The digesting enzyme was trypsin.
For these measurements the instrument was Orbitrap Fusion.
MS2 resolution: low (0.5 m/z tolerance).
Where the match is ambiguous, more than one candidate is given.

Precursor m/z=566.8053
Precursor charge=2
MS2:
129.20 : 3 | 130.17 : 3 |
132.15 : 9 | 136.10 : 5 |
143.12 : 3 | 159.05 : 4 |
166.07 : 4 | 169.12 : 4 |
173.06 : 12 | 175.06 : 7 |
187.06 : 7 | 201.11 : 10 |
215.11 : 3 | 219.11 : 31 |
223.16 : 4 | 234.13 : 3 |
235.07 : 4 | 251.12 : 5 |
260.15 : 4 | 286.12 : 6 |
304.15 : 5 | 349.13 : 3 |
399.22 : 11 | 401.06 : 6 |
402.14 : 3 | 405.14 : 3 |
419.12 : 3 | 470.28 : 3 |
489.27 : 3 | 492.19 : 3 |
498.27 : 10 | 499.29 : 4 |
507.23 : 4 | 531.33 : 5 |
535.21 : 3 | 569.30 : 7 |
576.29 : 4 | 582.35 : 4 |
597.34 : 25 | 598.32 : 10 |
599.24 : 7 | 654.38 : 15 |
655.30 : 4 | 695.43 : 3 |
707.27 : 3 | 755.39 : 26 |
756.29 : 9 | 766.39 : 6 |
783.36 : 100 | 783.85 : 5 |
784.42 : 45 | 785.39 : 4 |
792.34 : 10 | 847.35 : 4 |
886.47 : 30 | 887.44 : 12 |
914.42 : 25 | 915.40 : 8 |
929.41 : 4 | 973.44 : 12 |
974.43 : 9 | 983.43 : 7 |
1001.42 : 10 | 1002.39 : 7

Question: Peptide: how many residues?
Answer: 10 residues in total.

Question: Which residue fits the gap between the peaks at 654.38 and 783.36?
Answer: Peak-to-peak difference 128.98; matches glutamate (E), residue mass 129.04.

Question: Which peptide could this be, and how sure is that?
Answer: RLEVVGEMSI
Probability: 99%
Not ruled out: none

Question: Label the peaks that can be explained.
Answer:
y1	132.15
y2	219.11
b3	399.22
b4	498.27
b5	597.34
b6	654.38
b7	783.36
b8	914.42
b9	1001.42
y2-18	201.11
b7-17	766.39
b9-18	983.43
a1	129.20
a4	470.28
a5	569.30
a7	755.39
a8	886.47
a9	973.44
b4 M+1	499.29
b5 M+1	598.32
b6 M+1	655.30
b8 M+1	915.40
b9 M+1	1002.39

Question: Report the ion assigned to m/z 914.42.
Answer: The ion b8 accounts for m/z 914.42: the first 8 residues (RLEVVGEM), charge 1+.

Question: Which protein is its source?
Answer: Asparaginase (Tery_4641, Q10VW2), residues 307 to 316.